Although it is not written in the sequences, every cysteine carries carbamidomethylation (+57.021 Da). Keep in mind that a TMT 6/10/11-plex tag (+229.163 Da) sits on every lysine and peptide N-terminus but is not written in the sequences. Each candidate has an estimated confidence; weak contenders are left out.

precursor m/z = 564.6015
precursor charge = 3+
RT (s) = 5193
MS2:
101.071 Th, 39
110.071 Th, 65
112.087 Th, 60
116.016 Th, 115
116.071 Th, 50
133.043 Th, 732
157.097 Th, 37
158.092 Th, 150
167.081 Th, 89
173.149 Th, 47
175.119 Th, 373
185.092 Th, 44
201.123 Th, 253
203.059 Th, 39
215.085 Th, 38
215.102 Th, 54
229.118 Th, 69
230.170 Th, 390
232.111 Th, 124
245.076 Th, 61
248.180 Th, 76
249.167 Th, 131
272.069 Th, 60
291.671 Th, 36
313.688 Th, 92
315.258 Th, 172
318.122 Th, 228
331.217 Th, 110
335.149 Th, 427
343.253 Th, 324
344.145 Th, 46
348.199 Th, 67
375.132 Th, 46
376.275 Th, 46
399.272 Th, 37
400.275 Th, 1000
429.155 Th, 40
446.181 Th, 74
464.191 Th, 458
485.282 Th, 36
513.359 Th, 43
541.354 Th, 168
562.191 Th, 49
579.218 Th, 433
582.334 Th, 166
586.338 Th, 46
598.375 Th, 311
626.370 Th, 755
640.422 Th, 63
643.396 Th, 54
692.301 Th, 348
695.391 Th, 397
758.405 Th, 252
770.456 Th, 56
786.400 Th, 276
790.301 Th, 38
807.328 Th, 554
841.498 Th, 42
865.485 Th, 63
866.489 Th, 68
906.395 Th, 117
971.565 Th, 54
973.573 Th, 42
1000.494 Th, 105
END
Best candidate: IGPECVDIDECR
Chance of being right: 99%
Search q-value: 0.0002 | From protein: EGF-containing fibulin-like extracellular matrix protein 2 (Efemp2, Q9WVJ9) | Precursor neutral mass: 1690.783 Da
What each peak is:
- immonium R-NH3, 112.087
- immonium C(cam), 133.043
- y1-NH3, 158.092
- y1, 175.119
- int. DI-CO, 201.123
- int. VD, 215.102
- int. DI, 229.118
- whole tag, 230.170
- int. DE, 245.076
- a1, 315.258
- y2-NH3, 318.122
- y2, 335.149
- b1, 343.253
- int. DID, 344.145
- int. CVD, 375.132
- b2, 400.275
- y3-H2O, 446.181
- y3, 464.191
- y4-NH3, 562.191
- y4, 579.218
- a4, 598.375
- b4, 626.370
- y5, 692.301
- a5, 758.405
- b5, 786.400
- y6-NH3, 790.301
- y6, 807.328
- y7, 906.395
- b7, 1000.494

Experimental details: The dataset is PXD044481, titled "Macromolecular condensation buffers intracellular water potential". organism=Mus musculus. The peptides come from proteins digested with trypsin. Instrument used: Q Exactive. Fragmentation used: HCD.